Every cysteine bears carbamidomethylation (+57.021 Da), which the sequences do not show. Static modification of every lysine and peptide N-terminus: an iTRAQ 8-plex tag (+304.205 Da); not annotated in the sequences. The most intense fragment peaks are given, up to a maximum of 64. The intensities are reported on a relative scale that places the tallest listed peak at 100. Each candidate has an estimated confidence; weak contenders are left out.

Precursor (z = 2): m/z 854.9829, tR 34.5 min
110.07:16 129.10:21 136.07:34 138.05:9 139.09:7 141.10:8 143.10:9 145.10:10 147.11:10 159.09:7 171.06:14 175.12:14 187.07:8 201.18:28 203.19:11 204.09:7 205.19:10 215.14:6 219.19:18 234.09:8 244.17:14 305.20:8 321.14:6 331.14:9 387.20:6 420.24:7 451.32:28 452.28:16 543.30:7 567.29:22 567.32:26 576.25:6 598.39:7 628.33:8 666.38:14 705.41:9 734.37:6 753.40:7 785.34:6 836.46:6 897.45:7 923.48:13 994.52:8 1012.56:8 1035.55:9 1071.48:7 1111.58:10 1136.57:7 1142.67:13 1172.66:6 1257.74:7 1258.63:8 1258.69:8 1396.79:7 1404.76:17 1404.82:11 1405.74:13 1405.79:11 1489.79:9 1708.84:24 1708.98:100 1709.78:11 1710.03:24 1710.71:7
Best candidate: FDVSSTAVFK [90%]
Mods: only the fixed ones; Mass error: -8.4 ppm; From protein: PH domain-containing protein (NIBAN2, A0ABI7ZUD5); Organism: Felis catus; Residues whose order the peaks leave open: S5-V8
Fragment matches:
451.32,y1
452.28,b1
567.32,b2
598.39,y2
666.38,b3
753.40,b4
923.48,b6-H2O
994.52,b7-H2O
1111.58,b8
1142.67,y8
1258.69,b9
1708.98,prec

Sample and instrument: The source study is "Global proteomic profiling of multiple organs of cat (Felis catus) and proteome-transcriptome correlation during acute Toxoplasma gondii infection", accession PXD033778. The sample was prepared from Felis catus. Experimental condition: time: 7 days post-infection. Proteins were digested with trypsin. MS/MS acquired on TripleTOF 5600.